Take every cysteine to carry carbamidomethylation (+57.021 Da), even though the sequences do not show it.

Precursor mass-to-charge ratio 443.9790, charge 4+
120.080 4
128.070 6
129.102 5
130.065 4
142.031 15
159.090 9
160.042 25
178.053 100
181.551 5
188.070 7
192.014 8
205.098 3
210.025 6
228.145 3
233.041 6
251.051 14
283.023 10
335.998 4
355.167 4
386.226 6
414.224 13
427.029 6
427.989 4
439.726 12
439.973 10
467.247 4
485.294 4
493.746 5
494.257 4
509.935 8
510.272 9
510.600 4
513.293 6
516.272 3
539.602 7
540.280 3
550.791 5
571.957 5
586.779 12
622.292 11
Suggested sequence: RAWVAWRNRCQNR
ID confidence: highly likely
Could also be: none
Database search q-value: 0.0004
Organism: Homo sapiens
Interpreted peaks: y12+++ at 539.602, b2 at 228.145, b3 at 414.224, b4 at 513.293, y7-NH3++ at 493.746, y8-NH3++ at 586.779, y9-NH3++ at 622.292, a3 at 386.226, precursor-NH3++++ at 439.726, immonium W at 159.090, precursor-NH3++++ isotope at 439.973

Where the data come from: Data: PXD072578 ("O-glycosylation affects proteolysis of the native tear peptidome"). organism=Homo sapiens. Which protease was used? None; the peptides were measured undigested. The fragmentation method was HCD, and the measurements were made on Orbitrap Eclipse.